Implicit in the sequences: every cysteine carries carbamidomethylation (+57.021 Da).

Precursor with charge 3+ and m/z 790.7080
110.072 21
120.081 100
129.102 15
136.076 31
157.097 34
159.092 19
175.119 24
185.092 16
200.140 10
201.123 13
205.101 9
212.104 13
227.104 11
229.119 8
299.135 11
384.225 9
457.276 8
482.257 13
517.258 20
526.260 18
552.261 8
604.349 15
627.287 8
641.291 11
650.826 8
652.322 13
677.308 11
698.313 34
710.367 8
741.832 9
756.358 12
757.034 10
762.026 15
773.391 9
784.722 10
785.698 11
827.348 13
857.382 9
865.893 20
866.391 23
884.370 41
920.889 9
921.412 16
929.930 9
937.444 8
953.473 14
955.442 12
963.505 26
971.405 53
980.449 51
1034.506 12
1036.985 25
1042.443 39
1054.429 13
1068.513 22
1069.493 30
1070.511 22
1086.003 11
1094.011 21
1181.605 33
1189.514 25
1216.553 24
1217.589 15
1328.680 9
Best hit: KGTAVFWYN[Deamidated]LFASGEGDYSTR [probable]
Mods: deamidation on N9 | Elemental formula: C109H152N26O34 | Monoisotopic mass: 2369.0964 Da | Mass error: +2.4 ppm | Intensity explained: 45% | Bond coverage: 13 of 20 | Source protein: Prolyl 4-hydroxylase subunit alpha-1 (P4ha1, Q60715) | Residues: 479-499 | Taxon: Mus musculus | Order not shown by the fragments: K1-V5, W7-Y8, Y18-T20
Labelled peaks:
| m/z | ion |
|---|---|
| 120.081 | imm. F |
| 136.076 | imm. Y |
| 159.092 | imm. W |
| 175.119 | y1 |
| 201.123 | internal N[Deamidated]L-CO |
| 229.119 | internal N[Deamidated]L |
| 457.276 | b5 |
| 526.260 | y4 |
| 604.349 | b6 |
| 641.291 | y5 |
| 698.313 | y6 |
| 773.391 | b7-NH3 |
| 827.348 | y7 |
| 884.370 | y8 |
| 953.473 | b8 |
| 971.405 | y9 |
| 1042.443 | y10 |
| 1068.513 | b9 |
| 1181.605 | b10 |
| 1189.514 | y11 |
| 1328.680 | b11 |

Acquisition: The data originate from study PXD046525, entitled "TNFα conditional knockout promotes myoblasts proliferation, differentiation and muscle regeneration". This sample is of Mus musculus origin. The sample: material: primary myoblasts; genotype: floxed control (Tnf flox); time: 2 days differentiation; extract: cytoplasmic protein fraction. Digestion was done with trypsin. Spectra were acquired by HCD fragmentation; the instrument was Orbitrap Exploris 480.